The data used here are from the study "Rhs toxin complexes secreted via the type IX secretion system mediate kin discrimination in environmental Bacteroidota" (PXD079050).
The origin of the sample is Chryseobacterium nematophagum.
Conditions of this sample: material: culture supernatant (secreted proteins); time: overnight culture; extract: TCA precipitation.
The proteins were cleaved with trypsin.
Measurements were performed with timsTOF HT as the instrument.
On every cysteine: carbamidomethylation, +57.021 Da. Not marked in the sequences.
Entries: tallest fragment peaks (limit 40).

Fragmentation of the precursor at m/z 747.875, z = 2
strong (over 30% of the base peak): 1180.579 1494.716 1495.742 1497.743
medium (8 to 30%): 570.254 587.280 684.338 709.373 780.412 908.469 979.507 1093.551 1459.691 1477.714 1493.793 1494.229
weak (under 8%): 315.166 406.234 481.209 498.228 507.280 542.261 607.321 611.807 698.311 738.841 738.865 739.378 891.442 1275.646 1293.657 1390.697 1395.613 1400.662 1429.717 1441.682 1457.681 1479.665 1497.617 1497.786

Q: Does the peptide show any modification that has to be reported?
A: No, none to report.

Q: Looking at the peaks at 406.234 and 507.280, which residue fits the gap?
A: The step is 101.046; threonine (T) has residue mass 101.048 and matches it.

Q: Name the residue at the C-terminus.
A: Lysine [K].

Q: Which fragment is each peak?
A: 406.234 (y4) | 507.280 (y5 +T) | 709.373 (y7 +TT) | 780.412 (y8 +A) | 908.469 (y9 +Q) | 979.507 (y10 +A) | 1093.551 (y11 +N) | 1180.579 (y12 +S) | 1293.657 (y13 +I) | 315.166 (b3 +SNI) | 587.280 (b6 +SNA) | 891.442 (y9-NH3) | 1275.646 (y13-H2O) | 1390.697 (y14-NH3) | 498.228 (b5-H2O) | 570.254 (b6-NH3) | 698.311 (b7-NH3) | 738.865 (precursor-H2O 2+)

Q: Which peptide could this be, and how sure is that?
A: SNISNAQATTTATSK (prob. 99%)

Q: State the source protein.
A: HlyD family secretion protein (D1632_07960, A0A3M7LDJ5), residues 108 to 122.

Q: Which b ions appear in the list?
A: b3 and b6.

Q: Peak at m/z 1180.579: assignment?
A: The peak at m/z 1180.579 is assigned to y12, which represents the last 12 residues (SNAQATTTATSK), charge 1+.

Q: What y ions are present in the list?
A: y4, y5, y7, y8, y9, y10, y11, y12 and y13.